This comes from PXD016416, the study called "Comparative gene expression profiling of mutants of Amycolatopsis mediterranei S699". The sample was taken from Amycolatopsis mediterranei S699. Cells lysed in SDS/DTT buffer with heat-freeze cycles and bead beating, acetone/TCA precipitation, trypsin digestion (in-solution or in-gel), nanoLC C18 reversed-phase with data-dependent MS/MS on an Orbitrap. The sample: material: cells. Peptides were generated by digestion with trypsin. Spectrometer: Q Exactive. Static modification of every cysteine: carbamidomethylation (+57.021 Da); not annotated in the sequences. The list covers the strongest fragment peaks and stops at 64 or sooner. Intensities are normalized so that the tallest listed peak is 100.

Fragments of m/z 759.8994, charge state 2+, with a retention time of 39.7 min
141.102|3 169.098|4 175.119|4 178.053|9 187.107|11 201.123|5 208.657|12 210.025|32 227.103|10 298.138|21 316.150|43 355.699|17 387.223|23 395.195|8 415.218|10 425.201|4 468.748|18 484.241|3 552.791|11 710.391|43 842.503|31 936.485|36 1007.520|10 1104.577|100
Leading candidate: LSDVPAPEPGPGQVR
Assignment confidence: firm
Not ruled out: n/a
Mods: none
Formula: C66H107N19O22
Precursor mass error: +0.3 ppm
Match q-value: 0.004
Organism: Amycolatopsis mediterranei
Specificity: one end was not made by the enzyme
Order not fixed by the main ion series: L1-S2, P7-E8, P9-V14
Annotation:
141.102|3[internal PA-CO] 169.098|4[internal PA] 175.119|4[y1] 178.053|9[unassigned] 187.107|11[unassigned] 201.123|5[b2] 208.657|12[unassigned] 210.025|32[unassigned] 227.103|10[internal PE] 298.138|21[b3-H2O] 316.150|43[b3] 355.699|17[y7²⁺] 387.223|23[a4] 395.195|8[unassigned] 415.218|10[b4] 425.201|4[unassigned] 468.748|18[y9²⁺] 484.241|3[unassigned] 552.791|11[y11²⁺] 710.391|43[y7] 842.503|31[unassigned] 936.485|36[y9] 1007.520|10[y10] 1104.577|100[y11]